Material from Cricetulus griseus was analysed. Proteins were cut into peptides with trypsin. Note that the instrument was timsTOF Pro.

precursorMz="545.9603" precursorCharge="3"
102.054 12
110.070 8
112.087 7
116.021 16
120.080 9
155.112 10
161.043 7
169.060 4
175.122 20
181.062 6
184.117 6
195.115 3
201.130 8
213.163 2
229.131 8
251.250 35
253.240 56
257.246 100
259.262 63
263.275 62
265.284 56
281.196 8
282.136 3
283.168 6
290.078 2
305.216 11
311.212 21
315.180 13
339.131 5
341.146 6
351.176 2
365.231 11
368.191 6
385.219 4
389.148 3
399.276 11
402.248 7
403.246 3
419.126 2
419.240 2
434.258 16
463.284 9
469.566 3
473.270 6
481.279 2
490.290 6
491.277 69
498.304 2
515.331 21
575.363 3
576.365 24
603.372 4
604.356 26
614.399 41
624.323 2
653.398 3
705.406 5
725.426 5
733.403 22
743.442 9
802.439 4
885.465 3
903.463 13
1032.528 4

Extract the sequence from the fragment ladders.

With a charge of 3+, the precursor at m/z 545.9603 amounts to 1634.859 Da as a neutral molecule.

Reading from the C-terminal end, the y series starts at water plus a proton (19.018):
y1 175.122: +156.104 = R
y3 402.248: +227.126 = possibly A + R, or L/I + N, or Q + V (order not shown)
y4 515.331: +113.083 = L/I
y5 614.399: +99.068 = V
y6 743.442: +129.043 = E
y7 903.463: +160.021 = C(+57.02)
Step from the last y ion to MH+: 732.40 = unidentified residues

b ions in order from the N-terminus, measured from a proton (1.007):
b1 434.258: +433.251 = E with the terminal +304.21
b2 491.277: +57.019 = G
b3 604.356: +113.079 = L/I
b4 733.403: +129.047 = E

What the steps support is (+304.21)-EGLEC(+57.02)EVL(227.126 Da)R; they leave the rest open. L = Leu or Ile.

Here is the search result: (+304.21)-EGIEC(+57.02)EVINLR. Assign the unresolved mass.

227.126 = NL (calculated 227.127)
Its calculated mass is 1634.862 Da, and the precursor gives 1634.859.

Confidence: 99%
Assigned peaks:
  102.054 E immonium
  112.087 R-NH3 immonium
  175.122 y1
  305.216 intact tag
  385.219 y3-NH3
  389.148 C(+57.02)EV internal
  402.248 y3
  419.126 EC(+57.02)E internal
  434.258 b1
  463.284 a2
  473.270 b2-H2O
  491.277 b2
  498.304 y4-NH3
  515.331 y4
  576.365 a3
  604.356 b3
  614.399 y5
  705.406 a4
  725.426 y6-H2O
  733.403 b4
  743.442 y6
  885.465 y7-H2O
  903.463 y7
  1032.528 y8